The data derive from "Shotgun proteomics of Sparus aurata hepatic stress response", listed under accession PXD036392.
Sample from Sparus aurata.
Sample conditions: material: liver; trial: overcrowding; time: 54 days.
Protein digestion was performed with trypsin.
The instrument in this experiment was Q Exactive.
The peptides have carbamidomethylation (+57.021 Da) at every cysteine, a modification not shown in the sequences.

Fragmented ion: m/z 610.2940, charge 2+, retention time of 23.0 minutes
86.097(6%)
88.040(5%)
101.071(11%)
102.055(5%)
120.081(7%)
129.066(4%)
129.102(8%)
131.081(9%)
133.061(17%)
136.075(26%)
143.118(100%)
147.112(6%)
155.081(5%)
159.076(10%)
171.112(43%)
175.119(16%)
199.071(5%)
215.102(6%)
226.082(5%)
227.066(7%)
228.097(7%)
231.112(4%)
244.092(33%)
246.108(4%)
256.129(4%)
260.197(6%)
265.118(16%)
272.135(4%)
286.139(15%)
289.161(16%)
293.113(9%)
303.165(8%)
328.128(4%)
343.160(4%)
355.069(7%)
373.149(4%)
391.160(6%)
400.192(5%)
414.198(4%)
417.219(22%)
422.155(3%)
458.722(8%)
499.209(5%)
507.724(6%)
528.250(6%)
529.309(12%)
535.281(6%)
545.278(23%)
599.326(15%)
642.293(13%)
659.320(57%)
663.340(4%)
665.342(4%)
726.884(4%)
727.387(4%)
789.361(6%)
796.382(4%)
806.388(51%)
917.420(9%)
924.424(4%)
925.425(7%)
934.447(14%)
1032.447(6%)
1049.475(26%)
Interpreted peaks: 88.040 imm. D; 101.071 imm. Q; 120.081 imm. F; 143.118 a2; 171.112 b2; 175.119 y1; 215.102 VD internal; 244.092 DQ internal; 272.135 y2-NH3; 286.139 b3; 289.161 y2; 343.160 VDQ internal; 391.160 DQF internal; 400.192 y3-NH3; 414.198 b4; 417.219 y3; 528.250 y4-NH3; 545.278 y4; 642.293 y5-NH3; 659.320 y5; 789.361 y6-NH3; 806.388 y6; 917.420 y7-NH3; 934.447 y7; 1032.447 y8-NH3; 1049.475 y8
Sequences that fit:
1) AVDQFNQQNR (99%)
Precursor error: -0.6 ppm; Intensity explained: 65%; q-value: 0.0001